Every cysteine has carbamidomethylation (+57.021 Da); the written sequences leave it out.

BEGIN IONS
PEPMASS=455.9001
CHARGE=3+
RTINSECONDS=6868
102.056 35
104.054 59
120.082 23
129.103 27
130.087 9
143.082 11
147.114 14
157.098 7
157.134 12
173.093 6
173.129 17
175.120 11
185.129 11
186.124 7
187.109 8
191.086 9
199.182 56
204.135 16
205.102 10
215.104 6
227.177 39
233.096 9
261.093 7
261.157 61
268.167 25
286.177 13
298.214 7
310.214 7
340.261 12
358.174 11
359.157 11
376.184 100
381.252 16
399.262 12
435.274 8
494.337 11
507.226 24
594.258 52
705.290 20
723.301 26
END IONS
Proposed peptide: LLLATMESMN[+0.9840]GGK 99%
Error: +7.7 ppm
Share of listed intensity explained: 86%
Species: Homo sapiens
Observed mass: 1364.678 Da
Peak assignments: 102.056 is E immonium, 104.054 is M immonium, 129.103 is y1-H2O, 130.087 is y1-NH3, 147.114 is y1, 157.134 is int(LA-CO), 173.093 is int(AT), 185.129 is int(LA), 186.124 is y2-H2O, 187.109 is y2-NH3, 199.182 is a2, 204.135 is y2, 205.102 is int(TM-CO), 227.177 is b2, 233.096 is int(TM), 261.093 is int(ME), 261.157 is y3, 268.167 is int(LAT-H2O), 286.177 is int(LAT), 298.214 is int(LLA), 340.261 is b3, 358.174 is y4-H2O, 359.157 is y4-NH3, 376.184 is y4, 399.262 is int(LLAT), 494.337 is b5-H2O, 507.226 is y5, 594.258 is y6, 705.290 is y7-H2O, 723.301 is y7

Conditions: Sample organism: Homo sapiens. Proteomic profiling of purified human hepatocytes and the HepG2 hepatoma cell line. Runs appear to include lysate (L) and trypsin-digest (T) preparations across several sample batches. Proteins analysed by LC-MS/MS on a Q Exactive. The proteins were cleaved with trypsin. Fragmentation | HCD.